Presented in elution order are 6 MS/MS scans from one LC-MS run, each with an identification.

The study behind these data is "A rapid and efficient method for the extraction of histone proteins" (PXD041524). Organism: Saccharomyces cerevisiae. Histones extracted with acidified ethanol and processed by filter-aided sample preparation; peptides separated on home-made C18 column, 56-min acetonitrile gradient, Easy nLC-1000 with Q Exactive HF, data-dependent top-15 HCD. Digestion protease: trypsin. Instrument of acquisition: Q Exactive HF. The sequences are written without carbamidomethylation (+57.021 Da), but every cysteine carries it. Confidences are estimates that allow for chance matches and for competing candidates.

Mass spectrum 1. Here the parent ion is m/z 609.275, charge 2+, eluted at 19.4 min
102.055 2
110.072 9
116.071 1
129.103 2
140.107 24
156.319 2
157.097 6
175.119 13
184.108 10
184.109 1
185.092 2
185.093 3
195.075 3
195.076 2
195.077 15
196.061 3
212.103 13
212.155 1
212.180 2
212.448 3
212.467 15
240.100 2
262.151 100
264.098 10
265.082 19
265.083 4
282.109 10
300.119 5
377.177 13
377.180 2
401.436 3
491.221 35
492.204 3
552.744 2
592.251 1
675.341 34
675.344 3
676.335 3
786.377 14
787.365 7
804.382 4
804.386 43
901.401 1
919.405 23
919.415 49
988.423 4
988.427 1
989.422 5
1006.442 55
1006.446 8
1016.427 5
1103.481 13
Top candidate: NPSDEK(prop)NDSR, 0.90
Identified fragments: [(102.055, "imm. E"), (157.097, "internal PS-CO"), (175.119, "y1+"), (184.108, "a2+"), (185.092, "internal PS"), (195.076, "b2-NH3+"), (212.103, "b2+"), (262.151, "y2+"), (282.109, "b3-NH3+"), (300.119, "internal PSD"), (377.177, "y3+"), (491.221, "y4+"), (675.341, "y5+"), (786.377, "y6-H2O+"), (787.365, "y6-NH3+"), (804.386, "y6+"), (901.401, "y7-H2O+"), (919.415, "y7+"), (988.427, "y8-H2O+"), (989.422, "y8-NH3+"), (1006.442, "y8+")]

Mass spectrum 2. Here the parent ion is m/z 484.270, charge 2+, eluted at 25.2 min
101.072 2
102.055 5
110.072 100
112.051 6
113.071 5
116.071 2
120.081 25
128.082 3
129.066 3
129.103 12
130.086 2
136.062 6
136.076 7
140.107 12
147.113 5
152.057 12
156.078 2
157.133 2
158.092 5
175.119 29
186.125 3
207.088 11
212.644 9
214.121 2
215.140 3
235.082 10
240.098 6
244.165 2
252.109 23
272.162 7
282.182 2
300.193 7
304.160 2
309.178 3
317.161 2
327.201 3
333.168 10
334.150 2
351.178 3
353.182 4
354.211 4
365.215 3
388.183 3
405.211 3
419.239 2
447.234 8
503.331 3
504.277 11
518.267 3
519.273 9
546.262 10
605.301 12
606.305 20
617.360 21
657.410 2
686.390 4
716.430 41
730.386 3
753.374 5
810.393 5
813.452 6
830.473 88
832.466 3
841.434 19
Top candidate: HNVIVTER, 0.99
Organism: Homo sapiens
Identified fragments: [(102.055, "imm. E"), (110.072, "imm. H"), (158.092, "y1-NH3+"), (175.119, "y1+"), (186.125, "internal NV-CO"), (214.121, "internal NV"), (235.082, "b2-NH3+"), (252.109, "b2+"), (304.160, "y2+"), (327.201, "internal NVI"), (333.168, "b3-H2O+"), (334.150, "b3-NH3+"), (351.178, "b3+"), (388.183, "y3-NH3+"), (405.211, "y3+"), (447.234, "b4-NH3+"), (504.277, "y4+"), (617.360, "y5+"), (716.430, "y6+"), (813.452, "y7-NH3+"), (830.473, "y7+")]

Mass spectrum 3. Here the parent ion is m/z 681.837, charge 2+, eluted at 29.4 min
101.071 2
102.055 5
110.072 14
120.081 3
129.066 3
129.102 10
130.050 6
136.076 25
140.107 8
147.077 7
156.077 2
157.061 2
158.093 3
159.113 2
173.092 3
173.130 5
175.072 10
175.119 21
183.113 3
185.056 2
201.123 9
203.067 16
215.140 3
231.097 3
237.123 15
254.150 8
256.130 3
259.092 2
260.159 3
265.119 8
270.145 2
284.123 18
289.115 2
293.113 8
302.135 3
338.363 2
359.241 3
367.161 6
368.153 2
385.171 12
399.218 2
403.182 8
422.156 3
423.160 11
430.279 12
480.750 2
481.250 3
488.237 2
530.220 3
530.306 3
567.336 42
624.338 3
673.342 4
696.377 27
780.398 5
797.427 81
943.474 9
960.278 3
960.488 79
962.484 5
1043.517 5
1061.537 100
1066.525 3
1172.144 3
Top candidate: DSVTYTEHAK(prop)R, 0.90
Organism: Saccharomyces cerevisiae
Identified fragments: [(102.055, "imm. E"), (110.072, "imm. H"), (136.076, "imm. Y"), (158.093, "y1-NH3+"), (173.130, "internal VT-CO"), (175.072, "a2+"), (175.119, "y1+"), (183.113, "internal VT-H2O"), (185.056, "b2-H2O+"), (201.123, "internal VT"), (203.067, "b2+"), (231.097, "internal TE"), (237.123, "internal TY-CO"), (265.119, "internal TY"), (284.123, "b3-H2O+"), (302.135, "b3+"), (359.241, "y2+"), (385.171, "b4-H2O+"), (399.218, "y6++"), (403.182, "b4+"), (430.279, "y3+"), (480.750, "y7++"), (567.336, "y4+"), (696.377, "y5+"), (780.398, "y6-NH3+"), (797.427, "y6+"), (943.474, "y7-NH3+"), (960.488, "y7+"), (1043.517, "y8-H2O+"), (1061.537, "y8+")]

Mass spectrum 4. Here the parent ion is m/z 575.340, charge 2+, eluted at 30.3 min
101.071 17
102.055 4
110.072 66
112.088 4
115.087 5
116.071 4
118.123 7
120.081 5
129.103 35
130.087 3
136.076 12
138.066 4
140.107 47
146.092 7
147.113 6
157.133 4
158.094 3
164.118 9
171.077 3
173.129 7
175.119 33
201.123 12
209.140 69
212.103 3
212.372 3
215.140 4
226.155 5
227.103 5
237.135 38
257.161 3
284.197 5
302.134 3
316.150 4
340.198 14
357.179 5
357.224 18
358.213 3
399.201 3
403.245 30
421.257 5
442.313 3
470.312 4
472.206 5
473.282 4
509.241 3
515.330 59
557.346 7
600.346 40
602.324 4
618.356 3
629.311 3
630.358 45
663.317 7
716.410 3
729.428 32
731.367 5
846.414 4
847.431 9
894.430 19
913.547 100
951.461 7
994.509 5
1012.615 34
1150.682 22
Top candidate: HVK(prop)VDGK(prop)VR, 0.90
Organism: Saccharomyces cerevisiae
Identified fragments: [(110.072, "imm. H"), (112.088, "imm. R-NH3"), (158.094, "y1-NH3+"), (175.119, "y1+"), (209.140, "a2+"), (237.135, "b2+"), (257.161, "y2-NH3+"), (284.197, "internal VK(prop)"), (357.179, "internal DGK(prop)"), (403.245, "b3-H2O+"), (421.257, "b3+"), (515.330, "y4+"), (630.358, "y5+"), (729.428, "y6+"), (913.547, "y7+"), (1012.615, "y8+")]

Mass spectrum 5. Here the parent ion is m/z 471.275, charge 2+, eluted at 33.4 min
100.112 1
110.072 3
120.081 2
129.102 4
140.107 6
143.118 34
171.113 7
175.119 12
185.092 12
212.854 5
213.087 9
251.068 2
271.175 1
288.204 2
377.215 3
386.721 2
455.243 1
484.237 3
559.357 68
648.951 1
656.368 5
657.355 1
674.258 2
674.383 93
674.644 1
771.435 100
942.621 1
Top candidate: AVPDSK(prop)IR, 0.90
Organism: Saccharomyces cerevisiae
Identified fragments: [(143.118, "a2+"), (171.113, "b2+"), (175.119, "y1+"), (185.092, "internal PD-CO"), (213.087, "internal PD"), (271.175, "y2-NH3+"), (288.204, "y2+"), (377.215, "y6-H2O++"), (484.237, "internal PDSK(prop)"), (559.357, "y4+"), (656.368, "y5-H2O+"), (657.355, "y5-NH3+"), (674.383, "y5+"), (771.435, "y6+")]

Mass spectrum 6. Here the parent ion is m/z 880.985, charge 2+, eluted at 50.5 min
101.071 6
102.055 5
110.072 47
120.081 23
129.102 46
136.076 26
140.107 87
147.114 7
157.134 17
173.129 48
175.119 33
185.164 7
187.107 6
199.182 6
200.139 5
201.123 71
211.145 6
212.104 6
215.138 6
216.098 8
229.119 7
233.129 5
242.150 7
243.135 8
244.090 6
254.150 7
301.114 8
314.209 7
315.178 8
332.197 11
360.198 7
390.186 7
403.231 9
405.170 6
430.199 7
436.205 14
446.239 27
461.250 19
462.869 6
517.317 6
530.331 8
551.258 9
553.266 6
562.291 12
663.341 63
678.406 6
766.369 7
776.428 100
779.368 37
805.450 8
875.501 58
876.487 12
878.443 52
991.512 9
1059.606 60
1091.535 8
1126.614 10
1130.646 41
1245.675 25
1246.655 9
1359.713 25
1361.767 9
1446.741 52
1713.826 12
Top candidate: SIISNDAK(prop)VLTTTANR at M+1, 0.90
Organism: Saccharomyces cerevisiae
Identified fragments: [(173.129, "a2+"), (175.119, "y1+"), (201.123, "b2+"), (215.138, "internal LT"), (301.114, "internal NDA"), (314.209, "b3+"), (360.198, "y3+"), (461.250, "y4+"), (562.291, "y5+"), (663.341, "y6+"), (776.428, "y7+"), (875.501, "y8+"), (1059.606, "y9+"), (1130.646, "y10+"), (1245.675, "y11+"), (1359.713, "y12+"), (1446.741, "y13+")]